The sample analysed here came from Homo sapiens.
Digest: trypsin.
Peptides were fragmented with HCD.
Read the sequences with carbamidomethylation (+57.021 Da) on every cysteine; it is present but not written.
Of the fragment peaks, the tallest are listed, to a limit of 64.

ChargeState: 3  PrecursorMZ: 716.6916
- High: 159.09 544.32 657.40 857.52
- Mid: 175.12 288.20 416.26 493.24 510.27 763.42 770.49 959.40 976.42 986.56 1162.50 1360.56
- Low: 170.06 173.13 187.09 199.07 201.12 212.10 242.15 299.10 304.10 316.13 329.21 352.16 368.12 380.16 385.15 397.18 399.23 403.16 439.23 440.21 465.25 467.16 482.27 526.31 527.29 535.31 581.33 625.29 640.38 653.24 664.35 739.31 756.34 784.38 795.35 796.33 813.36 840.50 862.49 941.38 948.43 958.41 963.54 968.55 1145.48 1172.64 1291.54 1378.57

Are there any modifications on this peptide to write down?
No, there is none to report.

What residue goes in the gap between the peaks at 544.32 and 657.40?
With a residue mass of 113.08, leucine or isoleucine (L/I) matches the gap of 113.08.

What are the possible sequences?
AGGPNLDMGYWESLLQQLR
Reliability: 99%

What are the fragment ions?
Imm-W (159.09), internal-SL-CO (173.13), y1 (175.12), internal-SL (201.12), internal-PN (212.10), internal-LQ (242.15), y2 (288.20), internal-DMG (304.10), internal-WE (316.13), y5++ (329.21), b5-NH3 (380.16), internal-WES-H2O (385.15), b5 (397.18), y3-NH3 (399.23), internal-WES (403.16), y3 (416.26), internal-PNLD (440.21), internal-DMGY (467.16), a6 (482.27), b6-NH3 (493.24), b6 (510.27), y4-H2O (526.31), y4-NH3 (527.29), y4 (544.32), b7 (625.29), y5-NH3 (640.38), y5 (657.40), b8-NH3 (739.31), b8 (756.34), y6 (770.49), b9-H2O (795.35), b9-NH3 (796.33), b9 (813.36), y7-NH3 (840.50), y7 (857.52), a10 (948.43), b10-H2O (958.41), b10-NH3 (959.40), y8-H2O (968.55), b10 (976.42), y8 (986.56), b11-NH3 (1145.48), b11 (1162.50), y9 (1172.64), b12 (1291.54), b13-H2O (1360.56), b13 (1378.57)

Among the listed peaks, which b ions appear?
b5, b6, b7, b8, b9, b10, b11, b12 and b13.

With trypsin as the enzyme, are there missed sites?
No.

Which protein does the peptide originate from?
Splicing factor Cactin (CACTIN, Q8WUQ7), residues 427 to 445.

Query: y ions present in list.
y1, y2, y3, y4, y5, y6, y7, y8 and y9.